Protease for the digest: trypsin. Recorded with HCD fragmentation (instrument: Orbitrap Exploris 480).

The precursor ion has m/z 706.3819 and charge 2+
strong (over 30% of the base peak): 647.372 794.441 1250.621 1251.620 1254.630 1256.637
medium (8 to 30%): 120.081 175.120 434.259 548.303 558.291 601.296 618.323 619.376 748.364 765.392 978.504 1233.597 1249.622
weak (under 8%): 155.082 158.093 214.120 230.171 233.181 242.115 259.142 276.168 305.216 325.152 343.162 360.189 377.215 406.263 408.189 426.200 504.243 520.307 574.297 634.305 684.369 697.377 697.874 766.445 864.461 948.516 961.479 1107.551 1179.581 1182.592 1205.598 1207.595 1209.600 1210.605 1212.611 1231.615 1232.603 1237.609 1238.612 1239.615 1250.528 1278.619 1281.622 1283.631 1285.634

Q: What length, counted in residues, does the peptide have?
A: The peptide is 10 residues long.

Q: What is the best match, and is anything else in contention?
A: (tmtpro)-ENVFPGSTTR, probability 0.99

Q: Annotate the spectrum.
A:
b3	647.372
b4	794.441
y9	978.504
y6-NH3	601.296
y6	618.323
y1	175.120
b2	548.303
y7	765.392
a3	619.376
b1	434.259
F immonium	120.081
y7-NH3	748.364
y8	864.461
a4	766.445
a1	406.263
y9-NH3	961.479
y2-NH3	259.142
y2	276.168
y1-NH3	158.093
parent-NH3^2+	697.874
parent-H2O^2+	697.377
internal PGS	242.115
b6	948.516
a2	520.307
whole tag	305.216
y3	377.215
internal PGST	343.162
y5-NH3	504.243
y3-NH3	360.189

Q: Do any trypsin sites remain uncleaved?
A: There are none.